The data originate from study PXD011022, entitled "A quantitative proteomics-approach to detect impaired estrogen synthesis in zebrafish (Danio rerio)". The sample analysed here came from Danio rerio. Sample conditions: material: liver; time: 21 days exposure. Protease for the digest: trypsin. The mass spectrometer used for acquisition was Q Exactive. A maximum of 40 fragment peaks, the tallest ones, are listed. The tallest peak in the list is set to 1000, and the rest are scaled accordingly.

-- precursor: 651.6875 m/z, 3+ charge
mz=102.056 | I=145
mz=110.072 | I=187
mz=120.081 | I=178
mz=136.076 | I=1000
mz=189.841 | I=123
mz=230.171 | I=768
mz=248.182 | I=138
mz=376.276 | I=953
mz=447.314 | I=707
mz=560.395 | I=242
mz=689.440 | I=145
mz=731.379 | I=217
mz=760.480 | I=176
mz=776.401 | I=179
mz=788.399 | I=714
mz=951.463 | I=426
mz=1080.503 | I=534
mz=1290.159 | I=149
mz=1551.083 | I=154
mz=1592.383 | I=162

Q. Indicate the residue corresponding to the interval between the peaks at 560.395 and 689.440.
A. The gap equals 129.045 and corresponds to glutamate (E), which has a residue mass of 129.043.

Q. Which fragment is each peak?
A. [(376.276, "y1"), (447.314, "y2"), (560.395, "y3"), (689.440, "y4"), (760.480, "y5"), (731.379, "b5"), (788.399, "b6"), (951.463, "b7"), (1080.503, "b8"), (102.056, "Imm-E"), (136.076, "Imm-Y"), (230.171, "cleaved tag")]

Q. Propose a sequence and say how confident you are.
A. {"(tmt)-GTIDDGYEIAEIAK(tmt)": "99%"}